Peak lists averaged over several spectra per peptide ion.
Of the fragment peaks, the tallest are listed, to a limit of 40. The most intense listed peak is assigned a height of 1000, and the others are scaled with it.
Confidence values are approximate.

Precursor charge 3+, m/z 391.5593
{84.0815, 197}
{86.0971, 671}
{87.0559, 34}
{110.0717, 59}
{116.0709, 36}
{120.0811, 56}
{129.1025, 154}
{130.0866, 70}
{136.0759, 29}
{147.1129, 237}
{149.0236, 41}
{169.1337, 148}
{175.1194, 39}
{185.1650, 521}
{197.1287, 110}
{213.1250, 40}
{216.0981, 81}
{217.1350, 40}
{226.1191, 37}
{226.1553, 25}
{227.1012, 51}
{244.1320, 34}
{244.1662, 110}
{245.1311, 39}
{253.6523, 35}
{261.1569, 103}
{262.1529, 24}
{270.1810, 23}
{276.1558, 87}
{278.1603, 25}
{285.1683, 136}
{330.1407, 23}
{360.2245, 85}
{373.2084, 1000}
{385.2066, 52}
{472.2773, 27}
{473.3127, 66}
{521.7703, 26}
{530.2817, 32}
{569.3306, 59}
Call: NTNITGVIVNK
Estimated probability: 0.99
Chemical formula: C50H89N15O17
Bonds covered: 6 of 10
Source protein: Phosphate acetyltransferase (pta, P0A9M8)
Protein's organism: Escherichia coli
Stretches of unproven order: N1-T2, I4-V7
Marked peaks: 84.0815 immonium K-17; 86.0971 immonium L/I; 87.0559 a1; 129.1025 y1-18; 130.0866 y1-17; 147.1129 y1; 216.0981 b2; 244.1320 y2-17; 261.1569 y2; 270.1810 internal GVI; 330.1407 b3; 360.2245 y3; 473.3127 y4

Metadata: This sample is of Escherichia coli origin. Fragmented using HCD.